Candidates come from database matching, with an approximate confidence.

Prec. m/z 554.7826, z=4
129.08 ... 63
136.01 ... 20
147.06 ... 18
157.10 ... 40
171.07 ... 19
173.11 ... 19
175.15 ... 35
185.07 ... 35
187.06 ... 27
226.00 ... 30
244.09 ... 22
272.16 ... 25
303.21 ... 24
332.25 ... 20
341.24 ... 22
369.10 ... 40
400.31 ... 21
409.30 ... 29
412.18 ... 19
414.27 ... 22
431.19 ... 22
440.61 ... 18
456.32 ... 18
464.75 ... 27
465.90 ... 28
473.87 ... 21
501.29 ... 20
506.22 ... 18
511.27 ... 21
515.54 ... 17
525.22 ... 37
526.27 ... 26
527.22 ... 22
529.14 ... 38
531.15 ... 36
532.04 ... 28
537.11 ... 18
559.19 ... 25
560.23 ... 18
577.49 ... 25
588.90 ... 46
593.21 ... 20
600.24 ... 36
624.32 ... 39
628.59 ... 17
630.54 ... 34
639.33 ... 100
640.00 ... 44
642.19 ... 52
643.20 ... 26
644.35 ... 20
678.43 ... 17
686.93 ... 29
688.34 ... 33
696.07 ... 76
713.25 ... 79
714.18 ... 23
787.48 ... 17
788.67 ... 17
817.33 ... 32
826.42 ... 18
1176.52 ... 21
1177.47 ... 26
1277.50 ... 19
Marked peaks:
* 129.08 = y1-H2O+
* 147.06 = y1+
* 157.10 = a2+
* 185.07 = b2+
* 303.21 = y2+
* 409.30 = y6++
* 431.19 = y3+
* 473.87 = y7++
* 531.15 = y8++
* 588.90 = y9++
* 639.33 = y10++
* 642.19 = b6+
* 643.20 = b6+ isotope
* 686.93 = y11-H2O++
* 688.34 = y5+
* 696.07 = y11++
* 713.25 = b7+
* 714.18 = b7+ isotope
* 817.33 = y6+
* 826.42 = b8+
* 1176.52 = y9+
* 1277.50 = y10+
Possible peptides:
- (ac)-AADDKVAILTDDEEEQKRK (confidence 99%)
Modifications: acetylation on the N-terminus | Theoretical neutral mass: 2215.0968 Da | Precursor error: +2.0 ppm | Organism: Mus musculus | Measured neutral mass: 2215.101 Da

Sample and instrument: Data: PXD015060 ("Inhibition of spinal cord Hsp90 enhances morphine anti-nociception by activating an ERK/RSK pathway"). Biological source: Mus musculus. Run on Orbitrap Fusion Lumos. MS2 resolution: low (0.5 m/z tolerance).